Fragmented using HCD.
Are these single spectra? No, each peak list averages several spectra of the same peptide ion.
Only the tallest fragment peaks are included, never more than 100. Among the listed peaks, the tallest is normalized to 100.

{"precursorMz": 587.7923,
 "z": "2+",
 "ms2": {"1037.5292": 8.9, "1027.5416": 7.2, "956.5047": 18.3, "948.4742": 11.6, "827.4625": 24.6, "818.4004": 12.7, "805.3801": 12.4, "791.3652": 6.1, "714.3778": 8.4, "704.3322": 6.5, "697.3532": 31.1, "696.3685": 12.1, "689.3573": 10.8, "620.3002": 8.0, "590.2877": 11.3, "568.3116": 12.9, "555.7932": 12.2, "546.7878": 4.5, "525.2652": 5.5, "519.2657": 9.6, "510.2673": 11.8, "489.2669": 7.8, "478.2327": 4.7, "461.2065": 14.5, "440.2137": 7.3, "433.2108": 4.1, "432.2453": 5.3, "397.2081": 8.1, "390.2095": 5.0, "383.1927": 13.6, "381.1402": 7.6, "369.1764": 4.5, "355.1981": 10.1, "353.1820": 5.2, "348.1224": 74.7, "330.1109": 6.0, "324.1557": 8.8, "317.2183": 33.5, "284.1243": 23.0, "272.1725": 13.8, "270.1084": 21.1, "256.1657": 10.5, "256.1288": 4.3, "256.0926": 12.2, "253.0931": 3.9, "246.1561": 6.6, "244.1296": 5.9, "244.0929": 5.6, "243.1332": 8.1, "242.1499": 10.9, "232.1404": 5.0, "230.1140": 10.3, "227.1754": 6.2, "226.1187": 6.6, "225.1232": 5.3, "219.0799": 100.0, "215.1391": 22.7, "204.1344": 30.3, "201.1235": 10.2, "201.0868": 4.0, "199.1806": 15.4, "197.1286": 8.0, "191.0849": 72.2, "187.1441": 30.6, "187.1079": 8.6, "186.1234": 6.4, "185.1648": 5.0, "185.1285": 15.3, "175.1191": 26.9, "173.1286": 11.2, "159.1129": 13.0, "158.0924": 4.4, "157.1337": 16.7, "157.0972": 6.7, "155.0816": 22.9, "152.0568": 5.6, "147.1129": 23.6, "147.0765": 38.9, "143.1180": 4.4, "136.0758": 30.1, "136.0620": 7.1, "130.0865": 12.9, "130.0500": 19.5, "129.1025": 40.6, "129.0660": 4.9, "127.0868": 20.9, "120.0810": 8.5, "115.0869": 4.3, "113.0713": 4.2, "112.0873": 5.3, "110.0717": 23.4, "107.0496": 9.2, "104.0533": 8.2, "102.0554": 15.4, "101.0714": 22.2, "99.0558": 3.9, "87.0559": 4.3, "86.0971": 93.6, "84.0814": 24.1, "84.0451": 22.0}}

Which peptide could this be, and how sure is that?
M[Oxidation]AELQPGDLGK
Confidence in the match: 99%

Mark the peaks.
147.1129 y1
204.1344 y2
317.2183 y3
432.2453 y4
489.2669 y5
714.3778 y7
827.4625 y8
956.5047 y9
1027.5416 y10
219.0799 b2
348.1224 b3
461.2065 b4
129.1025 y1-H2O
130.0865 y1-NH3
186.1234 y2-H2O
187.1079 y2-NH3
568.3116 y6-H2O
696.3685 y7-H2O
697.3532 y7-NH3
155.0816 b2-CH4SO
284.1243 b3-CH4SO
330.1109 b3-H2O
397.2081 b4-CH4SO
525.2652 b5-CH4SO
191.0849 a2
433.2108 a4
555.7932 prec-CH4SO++
201.0868 int. AE
215.1391 int. EL-CO
225.1232 int. EL-H2O
226.1187 int. QP
242.1499 int. LQ
243.1332 int. EL
270.1084 int. PGD
383.1927 int. PGDL
440.2137 int. PGDLG
84.0451 immonium E-H2O
84.0814 immonium K-NH3
86.0971 immonium L/I
101.0714 immonium Q
102.0554 immonium E
104.0533 immonium M

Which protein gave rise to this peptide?
Ketol-acid reductoisomerase (NADP(+)) (ilvC, P05793), residues 436 to 446.

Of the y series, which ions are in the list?
y1, y2, y3, y4, y5, y7, y8, y9 and y10.

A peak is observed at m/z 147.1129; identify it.
It is y1 at m/z 147.1129: the last residue (K), charge 1+.